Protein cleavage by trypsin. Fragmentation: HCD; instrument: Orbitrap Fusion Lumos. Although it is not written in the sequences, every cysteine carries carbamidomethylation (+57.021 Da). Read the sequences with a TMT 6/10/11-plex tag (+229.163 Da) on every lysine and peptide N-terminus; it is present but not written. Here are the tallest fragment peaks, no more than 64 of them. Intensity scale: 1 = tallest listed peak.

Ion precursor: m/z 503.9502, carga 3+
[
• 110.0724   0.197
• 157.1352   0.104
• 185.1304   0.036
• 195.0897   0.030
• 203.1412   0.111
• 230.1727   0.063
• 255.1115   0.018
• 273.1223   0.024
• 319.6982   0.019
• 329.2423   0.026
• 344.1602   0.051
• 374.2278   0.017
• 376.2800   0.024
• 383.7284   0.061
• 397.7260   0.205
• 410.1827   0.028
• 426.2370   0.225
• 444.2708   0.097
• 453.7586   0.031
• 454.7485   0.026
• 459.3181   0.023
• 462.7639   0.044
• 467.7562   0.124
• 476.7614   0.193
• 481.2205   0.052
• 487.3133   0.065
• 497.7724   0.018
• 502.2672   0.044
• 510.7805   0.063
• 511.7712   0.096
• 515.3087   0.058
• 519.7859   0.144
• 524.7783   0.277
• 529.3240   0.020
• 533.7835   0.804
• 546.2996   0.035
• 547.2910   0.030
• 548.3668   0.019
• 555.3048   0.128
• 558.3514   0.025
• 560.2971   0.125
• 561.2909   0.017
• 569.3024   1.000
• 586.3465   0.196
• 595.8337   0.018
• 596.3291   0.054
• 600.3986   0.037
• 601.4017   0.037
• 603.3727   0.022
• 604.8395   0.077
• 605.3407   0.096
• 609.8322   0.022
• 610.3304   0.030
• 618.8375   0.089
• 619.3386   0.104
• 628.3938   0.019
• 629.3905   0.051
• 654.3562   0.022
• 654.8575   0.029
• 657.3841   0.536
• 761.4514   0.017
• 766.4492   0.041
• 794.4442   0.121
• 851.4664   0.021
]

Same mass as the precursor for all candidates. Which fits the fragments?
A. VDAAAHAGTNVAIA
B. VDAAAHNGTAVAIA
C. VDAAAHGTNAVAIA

C fits best.

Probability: 0.99
Peak identities: 110.07 (immonium H), 185.13 (y2-H2O), 195.09 (internal-HG), 203.14 (y2), 230.17 (tag ion), 255.11 (internal-GTN-H2O), 273.12 (internal-GTN), 329.24 (b1), 344.16 (internal-GTNA), 397.73 (b6++), 410.18 (internal-HGTN), 426.24 (b7++), 444.27 (b2), 467.76 (b8-H2O++), 476.76 (b8++), 487.31 (a3), 515.31 (b3), 524.78 (b9-H2O++), 533.78 (b9++), 558.35 (a4), 560.30 (b10-H2O++), 569.30 (b10++), 586.35 (b4), 609.83 (b11-H2O++), 610.33 (b11-H2O++ isotope), 618.84 (b11++), 619.34 (b11++ isotope), 629.39 (a5), 654.36 (b12++), 654.86 (b12++ isotope), 657.38 (b5), 766.45 (a6), 794.44 (b6), 851.47 (b7)